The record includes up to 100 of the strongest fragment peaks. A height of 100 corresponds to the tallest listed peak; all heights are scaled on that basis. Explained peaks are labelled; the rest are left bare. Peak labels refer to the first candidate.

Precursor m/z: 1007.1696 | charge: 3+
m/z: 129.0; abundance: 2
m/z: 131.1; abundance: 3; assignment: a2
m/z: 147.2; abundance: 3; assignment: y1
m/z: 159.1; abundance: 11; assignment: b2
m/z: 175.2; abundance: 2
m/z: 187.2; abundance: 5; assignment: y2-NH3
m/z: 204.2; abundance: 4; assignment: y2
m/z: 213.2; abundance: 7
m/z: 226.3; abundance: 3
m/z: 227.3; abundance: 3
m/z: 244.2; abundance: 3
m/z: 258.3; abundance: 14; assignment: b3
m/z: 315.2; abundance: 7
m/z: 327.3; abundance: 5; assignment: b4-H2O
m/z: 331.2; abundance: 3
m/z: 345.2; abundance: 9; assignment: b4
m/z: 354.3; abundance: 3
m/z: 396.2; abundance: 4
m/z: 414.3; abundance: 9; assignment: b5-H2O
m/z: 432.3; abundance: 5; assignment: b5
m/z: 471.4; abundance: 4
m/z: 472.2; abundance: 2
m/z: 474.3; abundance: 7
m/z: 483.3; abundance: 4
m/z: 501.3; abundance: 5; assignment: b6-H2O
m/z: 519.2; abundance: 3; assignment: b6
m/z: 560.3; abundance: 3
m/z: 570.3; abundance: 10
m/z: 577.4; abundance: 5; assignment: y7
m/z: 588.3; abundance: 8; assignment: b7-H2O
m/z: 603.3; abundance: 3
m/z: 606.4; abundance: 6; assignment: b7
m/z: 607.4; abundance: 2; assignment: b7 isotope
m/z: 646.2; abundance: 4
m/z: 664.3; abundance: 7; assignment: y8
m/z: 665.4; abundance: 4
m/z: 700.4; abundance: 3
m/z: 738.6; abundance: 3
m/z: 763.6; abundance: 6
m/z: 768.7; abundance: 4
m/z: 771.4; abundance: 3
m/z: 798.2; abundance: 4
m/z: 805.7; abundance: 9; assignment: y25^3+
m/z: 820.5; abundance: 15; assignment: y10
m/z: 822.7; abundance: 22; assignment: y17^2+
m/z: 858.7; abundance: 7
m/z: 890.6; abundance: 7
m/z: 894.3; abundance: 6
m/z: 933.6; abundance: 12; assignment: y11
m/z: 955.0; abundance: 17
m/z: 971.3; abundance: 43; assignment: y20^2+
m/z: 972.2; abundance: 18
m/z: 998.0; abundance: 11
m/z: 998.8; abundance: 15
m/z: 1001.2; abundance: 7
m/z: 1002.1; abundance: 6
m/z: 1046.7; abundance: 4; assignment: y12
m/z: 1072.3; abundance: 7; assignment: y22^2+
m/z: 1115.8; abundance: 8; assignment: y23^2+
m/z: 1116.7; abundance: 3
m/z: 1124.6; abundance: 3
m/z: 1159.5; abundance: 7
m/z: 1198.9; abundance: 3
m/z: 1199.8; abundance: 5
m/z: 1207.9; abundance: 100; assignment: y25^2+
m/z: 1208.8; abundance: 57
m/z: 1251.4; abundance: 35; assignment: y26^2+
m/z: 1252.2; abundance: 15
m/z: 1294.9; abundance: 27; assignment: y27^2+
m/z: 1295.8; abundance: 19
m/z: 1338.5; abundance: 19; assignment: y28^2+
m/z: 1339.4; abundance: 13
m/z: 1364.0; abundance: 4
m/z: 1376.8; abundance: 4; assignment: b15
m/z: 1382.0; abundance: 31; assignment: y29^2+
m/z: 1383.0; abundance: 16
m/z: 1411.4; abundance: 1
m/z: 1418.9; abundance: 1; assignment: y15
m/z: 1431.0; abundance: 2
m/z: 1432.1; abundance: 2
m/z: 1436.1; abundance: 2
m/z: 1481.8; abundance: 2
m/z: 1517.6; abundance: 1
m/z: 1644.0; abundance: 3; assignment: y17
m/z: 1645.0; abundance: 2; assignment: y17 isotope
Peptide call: SAVSSSSPSSSDPEAPKQPFIIGVSGGTASGK
Estimated probability: 99%
Modifications: none
Formula: C128H207N35O49
Calculated mass: 3018.4782 Da
Error: +2.9 ppm
Explained intensity: 56%
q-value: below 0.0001
Observed mass: 3018.487 Da
Order not fixed by the main ion series: S1-A2, P8-S9, S11-D12, P13-A15, P16-K17, Q18-F20, G23-V24, G26-S30

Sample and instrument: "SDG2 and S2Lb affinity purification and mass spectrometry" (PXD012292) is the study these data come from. The sample derives from Arabidopsis thaliana. Experimental condition: material: seedlings; time: 10 days old. Digested with trypsin. Data were collected on Orbitrap Fusion. Low-resolution MS/MS; allow 0.5 m/z on fragment masses.